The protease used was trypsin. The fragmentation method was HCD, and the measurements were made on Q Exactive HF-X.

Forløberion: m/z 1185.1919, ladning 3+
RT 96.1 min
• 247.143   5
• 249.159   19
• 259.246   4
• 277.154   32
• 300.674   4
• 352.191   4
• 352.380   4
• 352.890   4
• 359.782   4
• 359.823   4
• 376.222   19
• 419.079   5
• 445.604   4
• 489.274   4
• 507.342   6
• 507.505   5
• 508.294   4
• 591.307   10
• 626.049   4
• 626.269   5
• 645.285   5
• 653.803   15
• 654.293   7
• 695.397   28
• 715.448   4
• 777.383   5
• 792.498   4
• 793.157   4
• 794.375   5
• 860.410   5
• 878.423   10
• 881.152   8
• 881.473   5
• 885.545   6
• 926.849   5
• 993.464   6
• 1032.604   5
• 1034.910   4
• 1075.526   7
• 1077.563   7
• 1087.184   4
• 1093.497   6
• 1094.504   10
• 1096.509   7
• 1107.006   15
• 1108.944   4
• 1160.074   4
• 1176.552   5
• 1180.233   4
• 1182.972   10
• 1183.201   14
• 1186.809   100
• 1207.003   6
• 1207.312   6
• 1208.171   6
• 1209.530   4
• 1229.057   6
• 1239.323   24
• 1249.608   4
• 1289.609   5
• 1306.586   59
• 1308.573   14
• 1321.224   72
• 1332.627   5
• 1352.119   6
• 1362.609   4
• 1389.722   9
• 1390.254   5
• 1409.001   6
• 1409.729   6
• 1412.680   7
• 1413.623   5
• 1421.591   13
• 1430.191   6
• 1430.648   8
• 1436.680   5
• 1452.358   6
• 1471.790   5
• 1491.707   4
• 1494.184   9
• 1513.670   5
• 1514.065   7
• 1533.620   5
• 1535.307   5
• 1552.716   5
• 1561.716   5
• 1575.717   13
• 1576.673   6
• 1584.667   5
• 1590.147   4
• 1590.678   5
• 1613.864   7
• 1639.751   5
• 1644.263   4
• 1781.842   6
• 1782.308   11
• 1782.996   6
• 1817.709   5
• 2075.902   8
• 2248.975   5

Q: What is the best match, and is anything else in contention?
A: IYVLGGYDGHTFLDSVECYDPDTDTWSEVTR
Probability correct: 99%
Other possibilities: none in contention

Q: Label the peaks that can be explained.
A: 249.159 (a2), 277.154 (b2), 376.222 (b3), 591.307 (y5), 645.285 (y11-NH3^2), 653.803 (y11^2), 777.383 (y6), 860.410 (y7-H2O), 878.423 (y7), 993.464 (y8), 1075.526 (b10), 1094.504 (y9), 1176.552 (b11), 1209.530 (y10), 1306.586 (y11), 1308.573 (y22^2), 1421.591 (y12), 1584.667 (y13), 1590.147 (b28^2)

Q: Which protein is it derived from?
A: Kelch-like ECH-associated protein 1 (KEAP1, Q14145), residues 566 to 596.

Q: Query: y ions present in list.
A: y5, y6, y7, y8, y9, y10, y11, y12, y13 and y22.

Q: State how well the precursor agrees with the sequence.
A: Using the theoretical m/z of 1185.1962, one obtains an error of -3.6 ppm.